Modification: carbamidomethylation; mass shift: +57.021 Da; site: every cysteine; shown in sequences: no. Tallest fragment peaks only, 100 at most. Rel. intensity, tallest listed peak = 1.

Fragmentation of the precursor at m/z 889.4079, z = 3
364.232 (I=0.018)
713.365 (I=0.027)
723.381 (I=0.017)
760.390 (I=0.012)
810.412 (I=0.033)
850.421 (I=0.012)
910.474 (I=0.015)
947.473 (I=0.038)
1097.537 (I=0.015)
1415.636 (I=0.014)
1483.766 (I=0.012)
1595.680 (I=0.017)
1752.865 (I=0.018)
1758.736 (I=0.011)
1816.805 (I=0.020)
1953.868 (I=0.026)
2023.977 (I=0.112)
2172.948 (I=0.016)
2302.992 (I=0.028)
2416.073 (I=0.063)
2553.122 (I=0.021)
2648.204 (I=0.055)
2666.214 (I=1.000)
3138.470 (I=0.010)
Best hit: LHLEGYHGTAGDSMSYHSGSVFSAR
Estimated confidence: highly likely, 90%
Mods: none
Precursor mass error: +1.5 ppm
Intensity explained: 82%
Bonds covered: 9 of 24
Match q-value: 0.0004
Protein: Tenascin-X (TNXB, P22105)
Protein's organism: Homo sapiens
Neutral mass: 2665.202 Da
Annotation: [(723.381, "y(7)+"), (810.412, "y(8)+ +S"), (947.473, "y(9)+ +H"), (1415.636, "y(13)+"), (1816.805, "y(18)+"), (1953.868, "y(19)+ +H"), (2302.992, "y(22)+ +EGY"), (2416.073, "y(23)+ +L"), (2553.122, "y(24)+ +H"), (364.232, "b(3)+ +LHL"), (713.365, "b(6)+ +EGY"), (850.421, "b(7)+ +H"), (2666.214, "parent+")]

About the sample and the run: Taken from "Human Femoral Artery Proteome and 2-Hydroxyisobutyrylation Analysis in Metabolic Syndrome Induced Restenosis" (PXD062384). The sample was obtained from Homo sapiens. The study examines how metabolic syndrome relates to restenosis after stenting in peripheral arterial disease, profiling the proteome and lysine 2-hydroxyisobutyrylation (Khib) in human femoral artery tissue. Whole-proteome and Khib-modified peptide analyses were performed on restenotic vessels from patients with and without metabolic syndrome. The sample was digested using trypsin. Instrument of acquisition: timsTOF Pro. Fragment m/z values are singly charged equivalents where a charge could be assigned, and as recorded otherwise.